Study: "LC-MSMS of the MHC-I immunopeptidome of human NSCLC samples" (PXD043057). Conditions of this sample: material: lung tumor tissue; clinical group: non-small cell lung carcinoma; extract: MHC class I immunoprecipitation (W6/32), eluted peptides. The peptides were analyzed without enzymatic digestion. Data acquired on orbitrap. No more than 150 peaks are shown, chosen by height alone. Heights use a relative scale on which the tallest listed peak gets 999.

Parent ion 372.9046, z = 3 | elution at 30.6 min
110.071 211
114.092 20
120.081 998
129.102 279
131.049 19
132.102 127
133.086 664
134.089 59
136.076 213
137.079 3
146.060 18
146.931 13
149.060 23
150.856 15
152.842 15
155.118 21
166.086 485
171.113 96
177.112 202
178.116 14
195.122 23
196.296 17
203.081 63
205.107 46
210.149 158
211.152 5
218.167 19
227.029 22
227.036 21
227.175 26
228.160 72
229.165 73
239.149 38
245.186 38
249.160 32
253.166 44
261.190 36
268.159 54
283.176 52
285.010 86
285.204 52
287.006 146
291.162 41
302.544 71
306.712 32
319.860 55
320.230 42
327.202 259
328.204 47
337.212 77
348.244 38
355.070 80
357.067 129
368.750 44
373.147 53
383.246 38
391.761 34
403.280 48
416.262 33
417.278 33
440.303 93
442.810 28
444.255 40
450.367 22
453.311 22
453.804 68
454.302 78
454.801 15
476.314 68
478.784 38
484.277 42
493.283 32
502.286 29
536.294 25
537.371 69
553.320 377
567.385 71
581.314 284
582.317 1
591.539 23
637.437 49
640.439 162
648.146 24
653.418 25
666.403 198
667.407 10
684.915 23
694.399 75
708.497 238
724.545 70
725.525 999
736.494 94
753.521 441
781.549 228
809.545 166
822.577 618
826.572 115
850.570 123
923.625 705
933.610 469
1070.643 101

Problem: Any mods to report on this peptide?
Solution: No modification to report.

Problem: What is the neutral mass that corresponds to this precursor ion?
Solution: The m/z less the proton mass (1.00728), all multiplied by 3, is 1115.692 Da.

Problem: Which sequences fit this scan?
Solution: KRRKALPTF - high, 99%

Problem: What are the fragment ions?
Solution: [(120.081, "imm F"), (166.086, "y1"), (285.204, "b2"), (368.750, "b6-NH3++"), (417.278, "b7-NH3++"), (476.314, "b8++"), (640.439, "b5"), (725.525, "a6"), (736.494, "b6-NH3"), (753.521, "b6"), (822.577, "a7"), (850.570, "b7"), (933.610, "b8-H2O")]